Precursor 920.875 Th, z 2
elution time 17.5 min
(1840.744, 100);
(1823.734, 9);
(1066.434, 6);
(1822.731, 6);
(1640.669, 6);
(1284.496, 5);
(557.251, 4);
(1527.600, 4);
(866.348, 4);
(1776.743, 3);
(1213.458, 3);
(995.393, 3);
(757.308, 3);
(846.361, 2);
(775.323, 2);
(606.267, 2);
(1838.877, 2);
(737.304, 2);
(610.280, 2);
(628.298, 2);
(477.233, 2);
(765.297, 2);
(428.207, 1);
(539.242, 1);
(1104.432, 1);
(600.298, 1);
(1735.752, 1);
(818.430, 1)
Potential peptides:
- EALNEAM[+15.9949]AEEMESNEK | confident, 99%
Modified residues: oxidation on M7
Molecular formula: C72H117N19O33S2
Calculated mass: 1839.7503 Da
Explained intensity: 87%
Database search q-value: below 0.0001
From protein: Pyruvate dehydrogenase E1 component subunit beta (PDIGIT_LOCUS13560, A0A9W4XQC4)
Species: Periconia digitata
Peak identities:
428.207 → b4
477.233 → y4
539.242 → b5-H2O
557.251 → b5
600.298 → a6
606.267 → y5
610.280 → b6-H2O
628.298 → b6
737.304 → y6
757.308 → b7-H2O
775.323 → b7
846.361 → b8
866.348 → y7
995.393 → y8
1066.434 → y9
1104.432 → b10
1213.458 → y10
1284.496 → y11
1527.600 → y13
1640.669 → y14
1840.744 → parent

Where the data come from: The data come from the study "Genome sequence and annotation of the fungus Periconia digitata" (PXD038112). Species of origin: Periconia digitata. Conditions of this sample: strain: Y3 (CNCM I-4278); material: mycelium. Digested with trypsin. Recorded on timsTOF Pro.